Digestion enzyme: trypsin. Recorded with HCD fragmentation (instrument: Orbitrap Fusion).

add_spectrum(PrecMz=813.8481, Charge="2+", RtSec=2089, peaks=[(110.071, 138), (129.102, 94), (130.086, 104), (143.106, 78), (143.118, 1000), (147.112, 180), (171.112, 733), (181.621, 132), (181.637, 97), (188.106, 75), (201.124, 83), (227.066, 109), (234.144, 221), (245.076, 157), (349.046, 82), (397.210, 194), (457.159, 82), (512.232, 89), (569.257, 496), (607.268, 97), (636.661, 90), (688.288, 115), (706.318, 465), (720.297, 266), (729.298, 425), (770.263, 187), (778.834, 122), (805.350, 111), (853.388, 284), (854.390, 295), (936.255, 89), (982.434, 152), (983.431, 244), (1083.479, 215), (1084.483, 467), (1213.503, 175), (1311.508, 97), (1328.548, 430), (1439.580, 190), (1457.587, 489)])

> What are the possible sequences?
{"AVEDETEFHGDYSK": "secure, 99%"}

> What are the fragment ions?
143.118	a2
171.112	b2
569.257	y5
706.318	y6
854.390	y7 iso1
853.388	y7
720.297	y12-NH3++
234.144	y2
1083.479	y9
397.210	y3
1439.580	y12-NH3
147.112	y1
245.076	internal ED
982.434	y8
110.071	immonium H
688.288	b12-H2O++
805.350	parent-NH3++
227.066	internal ED-H2O
130.086	y1-NH3
129.102	y1-H2O
512.232	y4

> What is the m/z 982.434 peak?
The ion at m/z 982.434 is y8, corresponding to the last 8 residues (EFHGDYSK), charge 1+.

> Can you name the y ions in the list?
y1, y2, y3, y4, y5, y6, y7, y8 and y9.